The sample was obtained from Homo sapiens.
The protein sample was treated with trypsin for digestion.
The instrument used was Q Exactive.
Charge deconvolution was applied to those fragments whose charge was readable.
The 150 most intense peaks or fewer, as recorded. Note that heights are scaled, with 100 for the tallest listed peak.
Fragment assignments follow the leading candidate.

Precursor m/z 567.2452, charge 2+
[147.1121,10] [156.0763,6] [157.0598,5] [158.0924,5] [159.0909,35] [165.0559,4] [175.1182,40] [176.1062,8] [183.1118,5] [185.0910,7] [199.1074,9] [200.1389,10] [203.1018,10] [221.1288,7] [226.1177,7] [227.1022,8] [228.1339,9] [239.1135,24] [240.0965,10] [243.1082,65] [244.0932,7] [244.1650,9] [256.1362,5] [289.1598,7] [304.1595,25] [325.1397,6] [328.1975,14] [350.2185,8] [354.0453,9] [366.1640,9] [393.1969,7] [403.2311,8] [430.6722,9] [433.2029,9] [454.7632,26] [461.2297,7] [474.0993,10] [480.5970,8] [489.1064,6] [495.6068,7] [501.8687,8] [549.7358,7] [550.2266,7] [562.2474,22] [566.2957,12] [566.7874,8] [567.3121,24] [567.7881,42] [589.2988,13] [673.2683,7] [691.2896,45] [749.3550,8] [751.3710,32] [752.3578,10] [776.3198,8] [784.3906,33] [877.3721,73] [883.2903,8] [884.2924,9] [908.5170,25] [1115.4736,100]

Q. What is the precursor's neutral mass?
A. 1132.476 Da; that is (m/z − 1.00728) times 2.

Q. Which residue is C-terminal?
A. The residue is arginine (R).

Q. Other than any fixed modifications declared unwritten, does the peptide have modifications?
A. No reportable modification.

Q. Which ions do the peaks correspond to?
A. 175.1182 = y1; 304.1595 = y2; 433.2029 = y3; 562.2474 = y4; 691.2896 = y5; 877.3721 = y6; 158.0924 = y1-NH3; 673.2683 = y5-H2O; 430.6722 = y6-NH3++; 239.1135 = b2-H2O; 240.0965 = b2-NH3; 159.0909 = imm(W)

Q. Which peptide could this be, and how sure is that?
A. QQWEEEER
How sure: 99%

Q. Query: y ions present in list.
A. y1, y2, y3, y4, y5 and y6.

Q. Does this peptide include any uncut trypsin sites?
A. Zero.

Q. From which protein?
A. Coiled-coil domain-containing protein 174 (CCDC174, Q6PII3), residues 216 to 223.